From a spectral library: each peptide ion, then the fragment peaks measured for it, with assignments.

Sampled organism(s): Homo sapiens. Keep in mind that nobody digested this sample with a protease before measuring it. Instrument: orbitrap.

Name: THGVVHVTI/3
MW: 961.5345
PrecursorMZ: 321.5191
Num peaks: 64
69.07 31
70.07 1
72.08 37 imm(V)
74.06 6 a1
84.18 2
86.10 100 imm(L/I)
87.04 12
110.07 30 imm(H)
128.11 8
129.10 2
132.10 13 y1
136.06 5
136.08 3
166.06 4
167.09 8 internal-HG-28
181.93 5
183.91 2
195.09 8 internal-HG
199.18 3
199.94 2
201.12 4 internal-VT
201.92 3
203.94 3
207.95 3
209.14 1 internal-VH-28
211.12 3 a2
216.13 3
218.29 4
222.09 5
237.14 6 internal-VH
239.11 21 b2
239.15 3
243.09 2
243.97 3
254.20 7
259.91 16
261.89 14
263.91 6
269.10 1
272.21 2
276.15 2
279.90 8
285.93 3
296.14 4 b3
301.19 4
302.17 2
303.94 4
336.20 2 internal-VVH
365.23 1
393.22 8 internal-HGVV
395.20 5 b4
414.27 1
476.26 1 b5-18
487.24 3
492.29 5
494.27 19 b5
575.34 4
593.34 5
603.34 3 a6
631.33 39 b6
730.40 6 b7
813.43 7 b8-18
831.46 1 b8
962.54 6 precursor
Estimated probability: 99%

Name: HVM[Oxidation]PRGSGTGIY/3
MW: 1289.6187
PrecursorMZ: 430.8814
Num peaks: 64
91.06 3
98.98 5
101.07 5
102.06 3
110.07 43 imm(H)
112.09 3 imm(R-17)
119.05 7
120.08 5
123.04 11
129.10 11
130.07 6
130.10 2
136.08 89 imm(Y)
138.07 3
139.10 4
143.12 2
147.04 5
159.09 17
165.05 78
182.08 100 y1
183.11 8
199.18 3
201.12 5
209.14 28 a2
217.98 6
237.14 23 b2
294.17 10
302.16 3
344.98 9
359.03 7
360.03 4
361.03 31
372.10 2
384.17 2 b3
415.04 5
447.35 2
452.74 2
470.22 3 b9^2
476.73 2
484.74 6
489.73 5 b10-18^2
541.28 7
595.28 2
613.30 3
676.31 3
677.32 2 b6-17
694.34 4 b6
696.34 9
698.39 4
760.34 13
781.43 5
795.41 2
809.39 2
845.43 7
859.42 7
888.45 2
904.48 7
932.47 44 b10-64
944.50 2
968.47 5 a10
996.47 82 b10
1017.55 9
1131.54 4
1290.63 35 precursor
Estimated probability: 99%

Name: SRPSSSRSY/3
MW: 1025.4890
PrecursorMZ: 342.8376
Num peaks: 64
72.08 7
74.06 3
84.05 16
84.08 17
86.10 7
88.04 8
102.06 5
105.90 3
110.07 8
112.09 3 imm(R-17)
115.09 15
129.07 3
129.10 24
136.08 28 imm(Y)
138.07 7
139.09 3
139.11 11
145.78 3
157.10 4
165.06 3
181.10 3
182.08 8 y1
185.09 6
187.02 17
191.61 4
202.12 3
204.05 100
206.05 3
208.05 4
209.11 11
218.00 13
227.11 79 b2-17
230.11 9
244.14 48 b2
249.12 6
259.09 5
268.14 3
269.11 5 y2
271.19 3
277.10 2
324.87 6
325.21 7
328.21 4
329.18 3
341.19 3 b3
344.98 9
349.18 3
361.03 34
410.21 18 b4-18
413.08 11
425.21 11 y3
428.23 17 b4
512.25 55 y4
515.26 3 b5
533.25 5
563.26 9
581.26 3
599.28 23 y5
600.28 3
650.28 16
668.30 5 y6-18
683.39 13
685.38 16
686.31 12 y6
Estimated probability: 99%

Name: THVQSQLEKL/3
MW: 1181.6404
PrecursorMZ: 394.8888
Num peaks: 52
84.04 68 imm(E-18)
84.08 37 imm(K-17)
85.98 3
86.10 91 imm(L/I)
91.06 5
101.07 17 imm(Q)
102.06 17 imm(E)
107.05 8
110.07 39 imm(H)
120.08 60
129.07 8
129.10 100
132.10 6 y1
136.08 51
145.69 6
164.21 4
166.06 6
167.09 23
182.08 5
183.11 27
185.17 4
196.15 4
197.13 5
202.13 19
204.05 7
212.11 4
239.11 51 b2
240.13 22
243.15 5 y4-17^2
258.14 4
260.20 32 y2
281.07 4
320.17 4 b3-18
331.17 35
338.18 42 b3
355.21 6
371.23 9 y3-18
389.24 6 y3
401.24 31
466.24 10 b4
502.32 13 y4
518.24 7
535.26 5 b5-18
552.28 5
570.87 5
577.33 7
613.35 8 y5-17
681.32 7 b6
814.31 5
943.86 7
947.51 6
1217.51 7
Estimated probability: 99%